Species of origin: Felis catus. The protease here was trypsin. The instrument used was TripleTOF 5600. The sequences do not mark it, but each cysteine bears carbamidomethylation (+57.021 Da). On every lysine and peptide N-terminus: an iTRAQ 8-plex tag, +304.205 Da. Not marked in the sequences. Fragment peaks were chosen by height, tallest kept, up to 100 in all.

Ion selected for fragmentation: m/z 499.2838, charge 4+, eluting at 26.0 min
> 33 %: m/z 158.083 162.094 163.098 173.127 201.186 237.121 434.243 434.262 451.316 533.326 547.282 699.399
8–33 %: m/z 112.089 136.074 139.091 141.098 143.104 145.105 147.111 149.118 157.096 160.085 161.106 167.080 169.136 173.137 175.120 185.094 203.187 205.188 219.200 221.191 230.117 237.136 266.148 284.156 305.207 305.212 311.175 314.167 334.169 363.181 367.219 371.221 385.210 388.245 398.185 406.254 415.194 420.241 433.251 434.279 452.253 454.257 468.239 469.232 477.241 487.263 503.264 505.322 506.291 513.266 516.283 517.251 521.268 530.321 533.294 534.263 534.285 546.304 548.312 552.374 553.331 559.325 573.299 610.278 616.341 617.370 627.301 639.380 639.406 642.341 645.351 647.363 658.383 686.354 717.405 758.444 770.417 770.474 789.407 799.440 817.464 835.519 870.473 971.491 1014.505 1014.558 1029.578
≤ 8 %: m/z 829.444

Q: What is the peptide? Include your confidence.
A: EVPSVTQNPVSTK (very high)

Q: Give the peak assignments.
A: 406.25: a1 | 434.26: b1 | 451.32: y1 | 505.32: a2 | 530.32: y7-H2O²⁺ | 533.33: b2 | 552.37: y2 | 639.38: y9²⁺ | 639.41: y3 | 699.40: b4-H2O | 717.41: b4 | 835.52: y5

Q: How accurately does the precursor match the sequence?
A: Computed m/z 499.2899, giving -12.2 ppm error.